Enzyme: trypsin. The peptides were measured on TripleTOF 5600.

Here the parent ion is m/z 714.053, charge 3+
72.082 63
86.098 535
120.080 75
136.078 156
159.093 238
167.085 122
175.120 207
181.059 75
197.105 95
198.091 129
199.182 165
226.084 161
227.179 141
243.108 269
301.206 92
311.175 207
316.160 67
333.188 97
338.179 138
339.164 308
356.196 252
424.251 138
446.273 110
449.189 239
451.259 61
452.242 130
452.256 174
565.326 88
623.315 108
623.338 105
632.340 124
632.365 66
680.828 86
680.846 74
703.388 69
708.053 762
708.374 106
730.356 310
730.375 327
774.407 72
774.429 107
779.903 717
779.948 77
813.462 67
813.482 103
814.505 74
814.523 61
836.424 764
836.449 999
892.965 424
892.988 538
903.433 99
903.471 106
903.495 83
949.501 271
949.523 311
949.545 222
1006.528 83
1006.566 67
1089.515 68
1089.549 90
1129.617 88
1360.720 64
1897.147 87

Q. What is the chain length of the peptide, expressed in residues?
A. Residues: 19.

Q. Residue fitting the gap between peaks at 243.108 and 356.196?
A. Gap: 113.088 | Match: leucine or isoleucine (L/I) | Residue mass: 113.084

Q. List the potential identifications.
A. QNLLLVVDRADEAAWLSAR (prob. 0.99)

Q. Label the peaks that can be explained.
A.
imm. V 72.082
imm. L/I 86.098
imm. W 159.093
y_1 175.120
b_2-NH3 226.084
b_2 243.108
y_3-NH3 316.160
y_3 333.188
b_3-H2O 338.179
b_3-NH3 339.164
b_3 356.196
y_4 446.273
b_4-H2O 451.259
y_8 2+ 452.242
b_4-NH3 452.256
b_5-NH3 565.326
y_11 2+ 623.315
y_5 632.340
y_12 2+ 680.828
y_6 703.388
precursor-H2O 3+ 708.053
precursor-NH3 3+ 708.374
y_13 2+ 730.375
y_7 774.429
y_14 2+ 779.903
y_15 2+ 836.449
y_16 2+ 892.988
y_8 903.471
y_17 2+ 949.523
y_18 2+ 1006.566
y_10 1089.549

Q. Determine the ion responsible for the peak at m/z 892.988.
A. m/z 892.988 represents y_16 2+, namely the last 16 residues (LLVVDRADEAAWLSAR), charge 2+.

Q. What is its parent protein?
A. Large ribosomal subunit protein uL4 (rplD, A0ABM9GSW8), residues 150 to 168.

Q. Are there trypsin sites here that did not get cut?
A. 1 missed, following R9.

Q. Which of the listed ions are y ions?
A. y1, y3, y4, y5, y6, y7, y8, y10, y11, y12, y13, y14, y15, y16, y17 and y18.